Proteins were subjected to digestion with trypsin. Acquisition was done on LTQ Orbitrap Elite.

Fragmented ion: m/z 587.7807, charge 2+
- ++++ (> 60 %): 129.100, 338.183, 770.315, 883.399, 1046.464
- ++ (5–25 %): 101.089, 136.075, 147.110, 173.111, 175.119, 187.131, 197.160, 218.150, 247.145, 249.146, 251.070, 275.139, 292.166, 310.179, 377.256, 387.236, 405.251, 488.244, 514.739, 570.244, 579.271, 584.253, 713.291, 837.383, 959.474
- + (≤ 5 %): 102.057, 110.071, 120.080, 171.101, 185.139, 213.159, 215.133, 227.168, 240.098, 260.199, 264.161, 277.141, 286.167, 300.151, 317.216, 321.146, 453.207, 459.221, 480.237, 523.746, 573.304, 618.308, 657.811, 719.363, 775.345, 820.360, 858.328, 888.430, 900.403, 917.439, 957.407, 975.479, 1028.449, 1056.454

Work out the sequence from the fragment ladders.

Converting the precursor at m/z 587.7807 (2+) to neutral mass gives 1173.547 Da.

Reading from the C-terminal end, the y series starts at water plus a proton (19.018):
y1 175.119: +156.101 = R
y2 338.183: +163.064 = Y
y3 453.207: +115.024 = D
y4 584.253: +131.046 = M
y5 713.291: +129.038 = E
y6 770.315: +57.024 = G
y7 883.399: +113.084 = L/I
y8 1046.464: +163.065 = Y
Gap from the last y ion to MH+: 128.09 = K

The b ions, taken from the N-terminus, build up from a proton (1.007):
b2 292.166: +291.159 = maybe K + Y; order not shown
b3 405.251: +113.085 = L/I
b? 837.383: +432.132 = a stretch that the mass alone does not identify
End of the b ladder to MH+ - H2O: 319.16 = maybe R + Y; order not shown

The matched sequence, KYIGEMDYR, has a theoretical mass of 1173.549 Da. The steps do not tell L from I, so the letters chosen there are not shown by the ladders.

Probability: 0.99
Matched peaks: [(175.119, "y1"), (338.183, "y2"), (453.207, "y3"), (584.253, "y4"), (713.291, "y5"), (770.315, "y6"), (883.399, "y7"), (1046.464, "y8"), (292.166, "b2"), (405.251, "b3"), (837.383, "b7"), (1028.449, "y8-H2O"), (275.139, "b2-NH3"), (387.236, "b3-H2O"), (573.304, "b5-H2O"), (820.360, "b7-NH3"), (377.256, "a3"), (579.271, "precursor-NH3++"), (136.075, "immonium Y")]